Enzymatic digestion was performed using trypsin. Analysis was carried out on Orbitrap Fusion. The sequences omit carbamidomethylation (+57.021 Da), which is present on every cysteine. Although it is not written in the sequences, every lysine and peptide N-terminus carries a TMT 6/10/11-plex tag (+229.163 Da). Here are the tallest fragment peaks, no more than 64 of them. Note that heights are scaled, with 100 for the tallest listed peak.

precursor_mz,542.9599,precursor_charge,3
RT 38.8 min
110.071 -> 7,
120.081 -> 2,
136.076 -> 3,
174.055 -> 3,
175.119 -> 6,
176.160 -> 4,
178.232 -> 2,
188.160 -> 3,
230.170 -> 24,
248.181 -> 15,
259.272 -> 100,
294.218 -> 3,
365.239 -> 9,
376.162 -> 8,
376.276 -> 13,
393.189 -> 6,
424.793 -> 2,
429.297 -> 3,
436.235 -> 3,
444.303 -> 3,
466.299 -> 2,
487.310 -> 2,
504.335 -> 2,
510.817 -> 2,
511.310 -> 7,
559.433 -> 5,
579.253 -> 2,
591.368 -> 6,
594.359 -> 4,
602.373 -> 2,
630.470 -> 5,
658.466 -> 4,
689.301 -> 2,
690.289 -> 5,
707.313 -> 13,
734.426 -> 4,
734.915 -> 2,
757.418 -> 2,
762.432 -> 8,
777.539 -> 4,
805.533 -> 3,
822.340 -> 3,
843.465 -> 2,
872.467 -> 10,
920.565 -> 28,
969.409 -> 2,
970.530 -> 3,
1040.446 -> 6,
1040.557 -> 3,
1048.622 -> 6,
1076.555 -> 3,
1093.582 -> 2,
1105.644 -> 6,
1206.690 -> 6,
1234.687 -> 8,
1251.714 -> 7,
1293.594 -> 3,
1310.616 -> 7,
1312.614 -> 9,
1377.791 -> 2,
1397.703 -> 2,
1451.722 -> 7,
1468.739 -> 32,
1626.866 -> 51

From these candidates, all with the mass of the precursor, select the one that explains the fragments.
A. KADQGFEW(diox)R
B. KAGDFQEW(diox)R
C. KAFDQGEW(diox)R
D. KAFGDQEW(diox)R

Pick C, KAFDQGEW(diox)R. How many b and y ions does each candidate match? 8 for A, 8 for B, 14 for C and 10 for D.

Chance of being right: 0.90
What each peak is: 175.119 = y1+, 393.189 = y2+, 579.253 = y4+, 707.313 = y5+, 822.340 = y6+, 969.409 = y7+, 1040.446 = y8+, 294.218 = b1++, 658.466 = b2+, 805.533 = b3+, 920.565 = b4+, 1048.622 = b5+, 1105.644 = b6+, 1234.687 = b7+, 376.162 = y2-NH3+, 689.301 = y5-H2O+, 690.289 = y5-NH3+, 559.433 = a1+, 630.470 = a2+, 777.539 = a3+, 1206.690 = a7+, 1626.866 = parent+, 120.081 = imm. F, 230.170 = tag ion